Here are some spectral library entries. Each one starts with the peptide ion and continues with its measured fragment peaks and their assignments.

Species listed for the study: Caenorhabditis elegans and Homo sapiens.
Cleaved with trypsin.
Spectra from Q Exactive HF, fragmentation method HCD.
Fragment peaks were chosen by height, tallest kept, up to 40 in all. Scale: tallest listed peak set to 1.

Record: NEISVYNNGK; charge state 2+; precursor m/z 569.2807
136.076 [1.00] (immonium Y)
86.097 [0.80] (immonium L/I)
110.072 [0.69]
244.093 [0.58] (b2)
120.081 [0.57]
861.409 [0.52]
216.098 [0.47] (a2)
249.160 [0.45]
129.103 [0.36] (y1-H2O)
147.113 [0.34] (y1)
175.119 [0.31]
549.289 [0.29]
102.055 [0.27] (immonium E)
781.385 [0.27] (y7)
173.129 [0.23] (int. IS-CO)
248.160 [0.22]
226.083 [0.22] (b2-H2O)
84.082 [0.21] (immonium K-NH3)
735.370 [0.20]
185.092 [0.20]
87.056 [0.19] (a1)
213.087 [0.19]
595.284 [0.18] (y5)
130.087 [0.17] (y1-NH3)
199.071 [0.16]
173.092 [0.16]
159.092 [0.16]
357.178 [0.16] (b3)
201.124 [0.15] (int. IS)
84.045 [0.15] (immonium E-H2O)
318.179 [0.14] (y3)
145.097 [0.14]
257.140 [0.14]
432.221 [0.13] (y4)
448.241 [0.13]
733.346 [0.12]
88.040 [0.12]
536.747 [0.12]
935.430 [0.12]
203.103 [0.12]
Chance of being right: 99%